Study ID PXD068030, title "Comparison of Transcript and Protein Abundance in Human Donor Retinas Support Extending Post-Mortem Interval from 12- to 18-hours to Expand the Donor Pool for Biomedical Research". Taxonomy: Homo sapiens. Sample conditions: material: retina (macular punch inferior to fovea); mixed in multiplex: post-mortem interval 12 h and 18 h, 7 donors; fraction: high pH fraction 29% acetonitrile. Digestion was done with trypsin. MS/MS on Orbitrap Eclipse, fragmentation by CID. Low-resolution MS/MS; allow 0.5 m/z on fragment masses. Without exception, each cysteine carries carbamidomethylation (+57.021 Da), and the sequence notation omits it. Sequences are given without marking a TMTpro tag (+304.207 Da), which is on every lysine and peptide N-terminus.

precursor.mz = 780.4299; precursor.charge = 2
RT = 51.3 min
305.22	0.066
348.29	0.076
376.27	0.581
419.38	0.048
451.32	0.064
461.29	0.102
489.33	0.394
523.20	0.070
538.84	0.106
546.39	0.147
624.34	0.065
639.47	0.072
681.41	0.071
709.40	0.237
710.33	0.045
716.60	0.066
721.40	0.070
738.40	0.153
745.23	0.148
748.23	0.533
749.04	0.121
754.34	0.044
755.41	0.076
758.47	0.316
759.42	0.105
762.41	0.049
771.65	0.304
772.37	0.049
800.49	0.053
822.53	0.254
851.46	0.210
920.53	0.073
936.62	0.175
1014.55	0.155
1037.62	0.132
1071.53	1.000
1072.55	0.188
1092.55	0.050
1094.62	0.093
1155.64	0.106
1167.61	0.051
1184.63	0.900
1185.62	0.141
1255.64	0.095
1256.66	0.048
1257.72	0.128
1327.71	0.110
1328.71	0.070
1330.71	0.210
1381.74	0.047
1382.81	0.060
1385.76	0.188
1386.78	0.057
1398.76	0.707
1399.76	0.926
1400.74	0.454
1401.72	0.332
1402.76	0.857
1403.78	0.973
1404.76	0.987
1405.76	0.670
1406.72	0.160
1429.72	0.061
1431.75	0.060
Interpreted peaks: 348.29 (a1); 376.27 (b1); 461.29 (a2); 489.33 (b2); 523.20 (y4); 546.39 (b3); 624.34 (y5); 681.41 (a4); 709.40 (b4); 710.33 (b4 iso1); 721.40 (y6-NH3); 738.40 (y6); 771.65 (p-H2O^2); 822.53 (b5); 851.46 (y7); 936.62 (b6); 1014.55 (y8); 1037.62 (b7); 1071.53 (y9); 1072.55 (y9 iso1); 1094.62 (b8); 1167.61 (y10-NH3); 1184.63 (y10); 1185.62 (y10 iso1); 1257.72 (b9); 1385.76 (b10); 1386.78 (b10 iso1)
Peptide matches:
#1 AIGYLNTGYQR, 99%
Formula: C64[13C]7H111N17[15N]2O20
Monoisotopic mass: 1558.8428 Da
Precursor mass error: +1.5 ppm
Intensity explained: 40%
Observed mass: 1558.845 Da